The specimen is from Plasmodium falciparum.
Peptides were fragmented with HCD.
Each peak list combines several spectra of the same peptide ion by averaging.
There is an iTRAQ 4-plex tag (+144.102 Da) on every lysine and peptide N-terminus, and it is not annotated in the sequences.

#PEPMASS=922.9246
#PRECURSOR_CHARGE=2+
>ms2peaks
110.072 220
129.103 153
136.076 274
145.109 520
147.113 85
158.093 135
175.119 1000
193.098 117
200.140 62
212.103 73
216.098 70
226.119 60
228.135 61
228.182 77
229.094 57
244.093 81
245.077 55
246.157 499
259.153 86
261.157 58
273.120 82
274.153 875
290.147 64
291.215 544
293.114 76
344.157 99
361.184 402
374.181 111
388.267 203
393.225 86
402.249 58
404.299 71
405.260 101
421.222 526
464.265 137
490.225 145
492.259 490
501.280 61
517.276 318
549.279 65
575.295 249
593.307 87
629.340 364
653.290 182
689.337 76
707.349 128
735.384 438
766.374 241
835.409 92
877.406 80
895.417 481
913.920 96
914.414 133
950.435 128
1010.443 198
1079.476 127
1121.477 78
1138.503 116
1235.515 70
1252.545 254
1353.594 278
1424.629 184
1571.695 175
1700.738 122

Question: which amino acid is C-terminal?
R = arginine.

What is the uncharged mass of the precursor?
The m/z less the proton mass (1.00728), all multiplied by 2, is 1843.835 Da.

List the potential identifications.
{"EFATNQDELYEADR": "99%"}

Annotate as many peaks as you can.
{"y1": 175.119, "b1": 274.153, "b2": 421.222, "intact tag": 145.109, "a1": 246.157, "b3": 492.259, "y7": 895.417, "y3": 361.184, "y11": 1353.594, "immonium Y": 136.076, "y10": 1252.545, "b4-H2O": 575.295, "y6": 766.374, "y8": 1010.443, "y12": 1424.629, "y5": 653.290, "y13": 1571.695, "y4": 490.225, "a3": 464.265, "y1-NH3": 158.093, "parent-NH3^2": 914.414, "b5": 707.349, "b7": 950.435, "b8": 1079.476, "y9": 1138.503, "y3-NH3": 344.157, "parent-H2O^2": 913.920, "b6": 835.409, "b4": 593.307, "a2": 393.225, "y2-NH3": 273.120, "QD internal": 244.093, "y7-H2O": 877.406, "y9-NH3": 1121.477, "YE internal": 293.114, "b5-H2O": 689.337, "y10-NH3": 1235.515, "TN internal": 216.098, "y2": 290.147, "DE internal": 245.077}

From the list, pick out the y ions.
y1, y2, y3, y4, y5, y6, y7, y8, y9, y10, y11, y12 and y13.

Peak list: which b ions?
b1, b2, b3, b4, b5, b6, b7 and b8.

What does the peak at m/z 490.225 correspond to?
m/z 490.225 is identified as y4, representing the last 4 residues (EADR), charge 1+.